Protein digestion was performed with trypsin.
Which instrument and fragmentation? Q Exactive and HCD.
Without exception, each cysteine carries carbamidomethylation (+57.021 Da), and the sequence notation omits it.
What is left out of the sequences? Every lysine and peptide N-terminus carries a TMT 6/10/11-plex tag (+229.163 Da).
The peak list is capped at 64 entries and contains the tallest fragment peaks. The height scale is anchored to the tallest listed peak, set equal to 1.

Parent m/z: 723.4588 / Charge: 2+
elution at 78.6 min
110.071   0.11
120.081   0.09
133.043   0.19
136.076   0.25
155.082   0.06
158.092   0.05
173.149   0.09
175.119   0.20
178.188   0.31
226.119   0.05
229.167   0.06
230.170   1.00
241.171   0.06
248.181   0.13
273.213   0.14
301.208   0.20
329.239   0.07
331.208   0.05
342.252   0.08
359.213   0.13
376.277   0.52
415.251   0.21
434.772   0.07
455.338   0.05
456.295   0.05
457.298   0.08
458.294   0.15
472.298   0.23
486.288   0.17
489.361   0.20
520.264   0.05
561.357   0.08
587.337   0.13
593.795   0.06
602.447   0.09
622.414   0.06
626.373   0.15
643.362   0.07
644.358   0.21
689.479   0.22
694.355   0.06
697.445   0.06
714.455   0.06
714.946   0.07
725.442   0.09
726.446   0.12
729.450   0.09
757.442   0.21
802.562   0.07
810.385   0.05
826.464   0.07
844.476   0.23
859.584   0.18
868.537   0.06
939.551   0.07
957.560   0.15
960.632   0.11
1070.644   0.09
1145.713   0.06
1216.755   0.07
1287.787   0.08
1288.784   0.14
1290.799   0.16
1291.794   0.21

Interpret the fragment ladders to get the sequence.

Given a precursor m/z of 723.4588 and a charge of 2+, the neutral mass equals 1444.903 Da.

Stepping through the y ions from the C-terminus, beginning from water plus a proton (19.018):
y1 376.277: +357.259 = K(+229.16)
y2 489.361: +113.084 = L/I
y3 602.447: +113.086 = L/I
y4 689.479: +87.032 = S
y5 802.562: +113.083 = L/I
y6 859.584: +57.022 = G
y7 960.632: +101.048 = T
y9 1145.713: +185.081 = a gap that may be A + N, or G + Q (this step gives no order)
From the last y ion to the intact peptide (MH+): 300.20 = A with the terminal +229.16

Here is the b series, read from the N-terminus and starting from a proton (1.007):
b1 301.208: +300.201 = A with the terminal +229.16
b2 415.251: +114.043 = N
b3 486.288: +71.037 = A
b4 587.337: +101.049 = T
b5 644.358: +57.021 = G
b6 757.442: +113.084 = L/I
b7 844.476: +87.034 = S
b8 957.560: +113.084 = L/I
b9 1070.644: +113.084 = L/I
End of the b ladder to MH+ - H2O: 357.26 = K(+229.16)

The match is ANATGISLIK (calculated mass 1444.902 Da). The ladders do not distinguish L from I.

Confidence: 0.99
Assigned peaks: tag ion = 230.170 | a1 = 273.213 | b1 = 301.208 | y1 = 376.277 | b2 = 415.251 | a3 = 458.294 | b3 = 486.288 | y2 = 489.361 | b4 = 587.337 | y3 = 602.447 | b5 = 644.358 | y4 = 689.479 | precursor-H2O(2+) = 714.455 | precursor-NH3(2+) = 714.946 | a6 = 729.450 | b6 = 757.442 | y5 = 802.562 | b7-H2O = 826.464 | b7 = 844.476 | y6 = 859.584 | b8-H2O = 939.551 | b8 = 957.560 | y7 = 960.632 | b9 = 1070.644 | y9 = 1145.713